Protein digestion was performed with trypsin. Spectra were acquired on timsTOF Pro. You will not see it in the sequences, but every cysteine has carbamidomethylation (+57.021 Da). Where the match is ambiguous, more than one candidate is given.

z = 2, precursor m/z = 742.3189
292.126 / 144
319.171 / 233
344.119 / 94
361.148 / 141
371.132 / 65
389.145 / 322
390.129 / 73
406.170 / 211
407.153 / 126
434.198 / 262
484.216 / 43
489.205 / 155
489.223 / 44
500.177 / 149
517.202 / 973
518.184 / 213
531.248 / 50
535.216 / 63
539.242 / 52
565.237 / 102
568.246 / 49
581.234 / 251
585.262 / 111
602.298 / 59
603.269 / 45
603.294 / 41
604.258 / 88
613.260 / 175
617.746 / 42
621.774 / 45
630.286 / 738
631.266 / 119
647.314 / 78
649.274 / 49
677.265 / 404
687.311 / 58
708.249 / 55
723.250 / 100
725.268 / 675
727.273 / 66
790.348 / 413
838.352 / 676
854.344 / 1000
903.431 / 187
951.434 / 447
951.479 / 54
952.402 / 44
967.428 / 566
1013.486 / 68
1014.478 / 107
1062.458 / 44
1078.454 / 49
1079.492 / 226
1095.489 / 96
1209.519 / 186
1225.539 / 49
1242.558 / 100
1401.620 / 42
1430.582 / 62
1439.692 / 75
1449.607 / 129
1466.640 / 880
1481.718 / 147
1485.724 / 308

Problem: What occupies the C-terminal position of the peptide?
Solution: Arginine, written R.

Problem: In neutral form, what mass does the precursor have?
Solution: 1482.623 Da, the result of (m/z minus 1.00728) times 2.

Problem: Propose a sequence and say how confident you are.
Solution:
  (-17.03)-QNYQLLCM(+15.99)DGSR (99%)

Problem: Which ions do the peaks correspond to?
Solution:
| m/z | ion |
|---|---|
| 292.13 | int YQ |
| 319.17 | y3 |
| 361.15 | a3 |
| 371.13 | y6²⁺ |
| 389.15 | b3 |
| 406.17 | int NYQ |
| 434.20 | y4 |
| 484.22 | y8²⁺ |
| 489.21 | a4 |
| 500.18 | b4-NH3 |
| 517.20 | b4 |
| 539.24 | y9-H2O²⁺ |
| 581.23 | y5 |
| 613.26 | b5-NH3 |
| 630.29 | b5 |
| 677.27 | y6-CH4SO |
| 723.25 | y6-H2O |
| 790.35 | y7-CH4SO |
| 854.34 | y7 |
| 903.43 | y8-CH4SO |
| 967.43 | y8 |
| 1078.45 | y9-NH3 |
| 1095.49 | y9 |

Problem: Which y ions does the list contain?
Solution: y3, y4, y5, y6, y7, y8 and y9.

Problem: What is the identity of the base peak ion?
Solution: Peak m/z 854.344 -> y7: the last 7 residues (LCMDGSR), charge 1+.

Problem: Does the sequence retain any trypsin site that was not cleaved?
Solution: No, none.